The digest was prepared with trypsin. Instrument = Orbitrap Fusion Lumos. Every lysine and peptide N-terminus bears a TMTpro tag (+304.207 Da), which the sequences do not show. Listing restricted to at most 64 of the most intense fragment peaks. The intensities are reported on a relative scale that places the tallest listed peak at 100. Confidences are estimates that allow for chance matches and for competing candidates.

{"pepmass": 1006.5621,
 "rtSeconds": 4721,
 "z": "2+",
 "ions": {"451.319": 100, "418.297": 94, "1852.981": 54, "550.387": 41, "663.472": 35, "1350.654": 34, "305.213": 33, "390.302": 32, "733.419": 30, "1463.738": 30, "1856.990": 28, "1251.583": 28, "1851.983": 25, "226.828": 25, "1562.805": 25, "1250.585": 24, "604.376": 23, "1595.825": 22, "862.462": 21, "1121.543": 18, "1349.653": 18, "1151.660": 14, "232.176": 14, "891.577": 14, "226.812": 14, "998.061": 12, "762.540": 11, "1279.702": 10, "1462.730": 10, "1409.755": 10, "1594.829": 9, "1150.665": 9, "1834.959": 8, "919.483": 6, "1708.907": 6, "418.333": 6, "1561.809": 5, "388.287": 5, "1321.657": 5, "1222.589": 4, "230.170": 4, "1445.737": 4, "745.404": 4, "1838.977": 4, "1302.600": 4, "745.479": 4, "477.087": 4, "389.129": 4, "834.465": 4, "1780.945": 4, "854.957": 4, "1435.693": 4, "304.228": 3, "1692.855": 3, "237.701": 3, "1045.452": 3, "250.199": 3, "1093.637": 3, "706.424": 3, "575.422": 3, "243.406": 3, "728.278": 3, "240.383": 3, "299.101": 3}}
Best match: IWEEGSDEVLVK (99%)
Modifications: only the fixed ones
Formula: C79[13C]14H148N16[15N]4O28
Calculated monoisotopic mass: 2011.1123 Da
Mass error: -1.3 ppm
Share of listed intensity explained: 61%
Bond coverage: 10 of 11
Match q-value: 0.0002
Annotated peaks: y1 (451.319), b1 (418.297), y2 (550.387), y3 (663.472), intact tag (305.213), a1 (390.302), b3 (733.419), b8 13C (1251.583), b8 (1250.585), b2 (604.376), b4 (862.462), b7 (1121.543), b9 (1349.653), y5 (891.577), precursor-NH3²⁺ (998.061), y4 (762.540), y9 (1279.702), b10 (1462.730), y11 (1594.829), y8 (1150.665), b5 (919.483), b11 (1561.809), a9 (1321.657), a8 (1222.589), EGSD internal (389.129), a4 (834.465), y7 (1093.637)